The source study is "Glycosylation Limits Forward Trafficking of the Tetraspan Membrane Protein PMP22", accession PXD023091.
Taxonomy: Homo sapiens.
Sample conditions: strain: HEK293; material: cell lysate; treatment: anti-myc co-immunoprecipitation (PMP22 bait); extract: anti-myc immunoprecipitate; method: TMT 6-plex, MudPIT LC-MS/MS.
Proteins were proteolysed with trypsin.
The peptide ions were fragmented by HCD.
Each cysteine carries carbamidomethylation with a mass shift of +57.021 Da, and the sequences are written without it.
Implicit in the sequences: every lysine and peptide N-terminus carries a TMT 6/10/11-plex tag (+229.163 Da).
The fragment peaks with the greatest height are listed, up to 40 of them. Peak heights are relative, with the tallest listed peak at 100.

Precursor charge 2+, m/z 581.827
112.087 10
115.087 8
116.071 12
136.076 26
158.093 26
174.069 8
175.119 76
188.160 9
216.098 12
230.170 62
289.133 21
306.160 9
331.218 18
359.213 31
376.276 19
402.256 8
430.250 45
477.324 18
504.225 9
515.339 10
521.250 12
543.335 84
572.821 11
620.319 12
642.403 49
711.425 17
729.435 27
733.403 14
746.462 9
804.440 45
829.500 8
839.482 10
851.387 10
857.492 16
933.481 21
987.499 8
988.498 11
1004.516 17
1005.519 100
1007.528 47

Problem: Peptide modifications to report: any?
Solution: Nope.

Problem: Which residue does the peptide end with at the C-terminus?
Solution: R = arginine.

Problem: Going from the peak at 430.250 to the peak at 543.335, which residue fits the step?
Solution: Difference 113.085, in line with leucine or isoleucine (L/I) (residue mass 113.084).

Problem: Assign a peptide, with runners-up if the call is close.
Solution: EALVSQMR - 99%

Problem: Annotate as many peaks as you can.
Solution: 543.335 [b3]; 175.119 [y1]; 230.170 [whole tag]; 642.403 [b4]; 804.440 [y7]; 430.250 [b2]; 359.213 [b1]; 729.435 [b5]; 158.093 [y1-NH3]; 289.133 [y2-NH3]; 331.218 [a1]; 711.425 [b5-H2O]; 857.492 [b6]; 733.403 [y6]; 620.319 [y5]; 216.098 [internal SQ]; 521.250 [y4]; 572.821 [precursor-H2O^2]; 112.087 [immonium R-NH3]; 839.482 [b6-H2O]; 515.339 [a3]; 504.225 [y4-NH3]; 306.160 [y2]; 829.500 [a6]; 402.256 [a2]

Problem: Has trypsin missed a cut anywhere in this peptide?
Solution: It has none.

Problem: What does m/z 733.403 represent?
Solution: m/z 733.403: y6, the last 6 residues (LVSQMR), charge 1+.